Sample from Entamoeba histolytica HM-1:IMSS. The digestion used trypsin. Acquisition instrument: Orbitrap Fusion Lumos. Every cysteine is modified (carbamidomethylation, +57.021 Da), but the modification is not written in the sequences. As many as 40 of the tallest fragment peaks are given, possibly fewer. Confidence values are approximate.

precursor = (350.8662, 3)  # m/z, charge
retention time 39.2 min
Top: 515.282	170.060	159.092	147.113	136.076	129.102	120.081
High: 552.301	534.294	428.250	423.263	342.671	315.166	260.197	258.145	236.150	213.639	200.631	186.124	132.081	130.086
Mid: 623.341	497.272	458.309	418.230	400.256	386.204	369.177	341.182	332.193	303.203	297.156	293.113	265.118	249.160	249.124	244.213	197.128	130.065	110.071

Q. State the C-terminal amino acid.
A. Lysine, i.e. K.

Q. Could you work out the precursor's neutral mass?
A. The value is 1049.577 Da, the product of (m/z − 1.00728) and 3.

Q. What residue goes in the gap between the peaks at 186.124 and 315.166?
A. Subtraction gives 129.042, which matches the residue mass of glutamate (E) (129.043).

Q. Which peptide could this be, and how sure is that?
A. GKEIAEYIK (prob. 99%)

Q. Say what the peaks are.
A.
mz,ion
147.113,y1
260.197,y2
423.263,y3
552.301,y4
623.341,y5
186.124,b2
315.166,b3
428.250,b4
129.102,y1-H2O
130.086,y1-NH3
534.294,y4-H2O
297.156,b3-H2O
400.256,a4
136.076,Imm-Y

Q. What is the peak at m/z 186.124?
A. The peak at m/z 186.124 is b2: the first 2 residues (GK), charge 1+.

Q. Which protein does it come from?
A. Nuclease domain containing protein (EHI_101240, C4M8B5), residues 129 to 137.